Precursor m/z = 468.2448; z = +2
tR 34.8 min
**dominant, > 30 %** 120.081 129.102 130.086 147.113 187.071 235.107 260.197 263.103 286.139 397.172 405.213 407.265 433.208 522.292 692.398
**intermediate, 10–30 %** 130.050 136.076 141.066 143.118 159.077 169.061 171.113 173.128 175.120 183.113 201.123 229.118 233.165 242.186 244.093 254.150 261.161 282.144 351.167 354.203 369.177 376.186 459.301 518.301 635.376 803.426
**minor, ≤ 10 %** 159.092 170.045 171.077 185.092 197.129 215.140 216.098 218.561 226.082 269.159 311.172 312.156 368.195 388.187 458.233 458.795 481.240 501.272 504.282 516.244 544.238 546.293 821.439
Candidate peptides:
- GGEGLDFLK (0.99)
Chemical formula: C42H66N10O14 | Monoisotopic mass: 934.4760 Da | Error: -1.0 ppm | Bonds covered: 7 of 8 | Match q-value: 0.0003 | Neutral mass: 934.475 Da
Explained peaks: [(120.081, "imm(F)"), (129.102, "y1-18"), (130.086, "y1-17"), (143.118, "internal GL-28"), (147.113, "y1"), (159.077, "internal GE-28"), (169.061, "internal GE-18"), (171.113, "internal GL"), (187.071, "internal GE"), (201.123, "internal LD-28"), (216.098, "a3"), (226.082, "b3-18"), (229.118, "internal LD"), (233.165, "internal FL-28"), (235.107, "internal DF-28"), (242.186, "y2-18"), (244.093, "b3"), (260.197, "y2"), (261.161, "internal FL"), (263.103, "internal DF"), (286.139, "internal GLD"), (376.186, "internal LDF"), (407.265, "y3"), (433.208, "internal GLDF"), (504.282, "y4-18"), (522.292, "y4"), (635.376, "y5"), (692.398, "y6"), (803.426, "y7-18"), (821.439, "y7")]

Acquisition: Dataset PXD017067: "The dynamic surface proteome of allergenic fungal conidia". Experimental condition: organism: Alternaria alternata; material: resting conidia. The peptides result from digestion with trypsin. Spectra from Q Exactive.